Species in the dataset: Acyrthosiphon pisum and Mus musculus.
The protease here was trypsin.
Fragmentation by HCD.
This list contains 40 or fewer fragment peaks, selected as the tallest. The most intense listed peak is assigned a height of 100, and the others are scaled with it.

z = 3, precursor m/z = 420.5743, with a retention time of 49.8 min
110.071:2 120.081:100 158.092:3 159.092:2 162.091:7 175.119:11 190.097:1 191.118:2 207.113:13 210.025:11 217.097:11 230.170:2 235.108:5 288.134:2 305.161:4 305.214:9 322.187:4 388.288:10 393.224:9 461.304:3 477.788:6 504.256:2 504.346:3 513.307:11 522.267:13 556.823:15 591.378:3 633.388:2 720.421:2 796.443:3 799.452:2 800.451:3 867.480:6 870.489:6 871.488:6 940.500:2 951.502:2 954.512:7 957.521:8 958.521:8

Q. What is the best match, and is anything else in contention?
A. FSAK(+304.21)EAFR
Match probability: 99%

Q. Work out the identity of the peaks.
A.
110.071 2 n/a
120.081 100 imm. F
158.092 3 y1-NH3
159.092 2 n/a
162.091 7 n/a
175.119 11 y1
190.097 1 n/a
191.118 2 n/a
207.113 13 a2
210.025 11 n/a
217.097 11 b2-H2O
230.170 2 n/a
235.108 5 b2
288.134 2 b3-H2O
305.161 4 y2-NH3
305.214 9 whole tag
322.187 4 y2
388.288 10 n/a
393.224 9 y3
461.304 3 n/a
477.788 6 y5^2+
504.256 2 y4-H2O
504.346 3 internal AK(+304.21)
513.307 11 y6^2+
522.267 13 y4
556.823 15 y7^2+
591.378 3 internal SAK(+304.21)
633.388 2 internal AK(+304.21)E
720.421 2 internal SAK(+304.21)E
796.443 3 n/a
799.452 2 n/a
800.451 3 n/a
867.480 6 n/a
870.489 6 n/a
871.488 6 n/a
940.500 2 n/a
951.502 2 n/a
954.512 7 n/a
957.521 8 n/a
958.521 8 n/a

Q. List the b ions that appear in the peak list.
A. b2.

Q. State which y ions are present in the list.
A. y1, y2, y3, y4, y5, y6 and y7.

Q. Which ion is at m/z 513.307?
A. m/z 513.307 represents y6^2+, namely the last 6 residues (AKEAFR), charge 2+.